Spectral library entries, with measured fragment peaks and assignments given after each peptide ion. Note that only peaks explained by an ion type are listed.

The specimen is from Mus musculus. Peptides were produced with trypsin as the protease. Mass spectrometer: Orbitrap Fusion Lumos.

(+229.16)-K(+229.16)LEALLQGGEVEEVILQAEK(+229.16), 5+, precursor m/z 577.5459
507.341 <100>(b5^2) 749.456 <89>(b10^2) 563.883 <67>(b6^2) 376.275 <52>(y1) 505.318 <49>(y2) 450.799 <46>(b4^2) 627.913 <38>(b7^2) 684.934 <35>(b9^2) 704.414 <33>(y4) 817.496 <26>(y5)
928.032 <25>(b13^2) 798.990 <22>(b11^2) 415.281 <21>(b3^2) 687.388 <18>(y4-NH3) 358.160 <17>(internal-EVE) 656.424 <16>(b8^2) 230.170 <15>(whole tag) 863.511 <15>(b12^2) 259.092 <14>(internal-EE) 229.118 <12>(internal-EV)
102.055 <12>(immonium E) 1013.676 <11>(b5) 740.942 <10>(b10-NH3^2) 343.705 <10>(y4-H2O^2) 930.582 <9>(y6) 487.307 <8>(y2-H2O) 101.071 <8>(immonium Q) 1126.760 <8>(b6) 242.149 <8>(internal-LQ)
ID confidence: very strong

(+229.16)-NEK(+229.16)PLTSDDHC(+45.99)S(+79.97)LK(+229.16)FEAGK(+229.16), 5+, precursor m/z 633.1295
729.895 <100>(b9^2) 230.170 <69>(whole tag) 110.071 <47>(immonium H) 734.906 <47>(y9-H3PO4^2) 672.382 <45>(b8^2) 376.275 <44>(y1) 660.406 <38>(y8-H3PO4^2) 613.534 <32>(parent-H3PO4^5) 613.734 <31>(parent-H3PO4^5 isotope) 504.333 <26>(y3)
569.354 <23>(y6^2) 625.896 <16>(y7^2) 532.618 <16>(b10^3) 433.296 <15>(y2) 780.443 <15>(y5) 613.934 <14>(parent-H3PO4^5 2nd isotope) 415.760 <12>(b3^2) 520.828 <11>(b5^2) 616.349 <10>(y4-NH3) 606.960 <9>(y11^3)
253.093 <9>(internal-DH) 571.352 <9>(b6^2) 614.868 <8>(b7^2) 120.080 <8>(immonium F)
ID confidence: very strong

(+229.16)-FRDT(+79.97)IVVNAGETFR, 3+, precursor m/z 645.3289
612.671 <100>(parent-H3PO4^3) 366.205 <52>(b4-H3PO4^2) 893.447 <26>(y8) 422.748 <23>(b5-H3PO4^2) 794.379 <22>(y7) 324.687 <17>(b3^2) 992.515 <16>(y9) 1105.599 <13>(y10) 680.336 <10>(y6) 609.299 <10>(y5)
472.282 <10>(b6-H3PO4^2) 578.837 <8>(b8-H3PO4^2) 175.119 <8>(y1) 415.194 <7>(b4^2) 707.388 <6>(b11-H3PO4^2) 423.235 <6>(y3) 230.170 <6>(whole tag) 120.081 <6>(immonium F) 521.816 <6>(b7-H3PO4^2) 1188.636 <5>(y11-H3PO4)
521.270 <5>(b6^2) 642.867 <4>(b10-H3PO4^2) 943.556 <4>(b6-H3PO4) 777.353 <4>(y7-NH3)
ID confidence: very strong

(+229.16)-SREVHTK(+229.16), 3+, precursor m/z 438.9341
477.323 <100>(y2) 433.259 <77>(parent-NH3^3) 230.170 <63>(whole tag) 585.319 <56>(b3-NH3) 110.071 <52>(immonium H) 376.275 <46>(y1) 684.387 <44>(b4-NH3) 432.930 <31>(parent-H2O^3) 614.382 <30>(y3) 298.689 <22>(y3-H2O^2)
419.740 <21>(b5^2) 301.676 <20>(b3^2) 307.695 <20>(y3^2) 411.227 <13>(b5-NH3^2) 237.155 <13>(b2^2) 456.275 <12>(b2-NH3)
ID confidence: very strong

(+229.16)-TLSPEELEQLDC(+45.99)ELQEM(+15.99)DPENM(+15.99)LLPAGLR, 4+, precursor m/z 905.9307
513.313 <100>(y5) 886.470 <76>(b6) 531.332 <43>(b3) 757.428 <31>(b5) 999.553 <23>(b7) 1128.596 <22>(b8) 1162.655 <20>(y11-CH4SO) 626.397 <18>(y6) 739.481 <13>(y7) 444.301 <11>(b2)
1226.654 <10>(y11) 175.118 <9>(y1) 240.097 <9>(internal-EQ-H2O) 356.144 <9>(internal-PEE) 1256.654 <8>(b9) 858.475 <8>(a6) 243.133 <8>(internal-EL) 258.108 <8>(internal-EQ) 227.102 <8>(internal-PE) 394.073 <7>(internal-DC(+45.99)E)
936.560 <7>(y9-CH4SO) 496.286 <7>(y5-NH3) 341.145 <7>(internal-PEN) 102.055 <7>(immonium E) 279.046 <6>(internal-C(+45.99)E) 345.223 <6>(y3) 331.217 <6>(b1) 242.149 <5>(internal-QL) 416.260 <5>(y4) 822.518 <5>(y8-CH4SO)
225.123 <5>(internal-EL-H2O) 371.192 <5>(internal-LEQ) 507.156 <4>(internal-LDC(+45.99)E) 488.180 <4>(internal-PENM(+15.99)) 729.433 <4>(a5)
ID confidence: very strong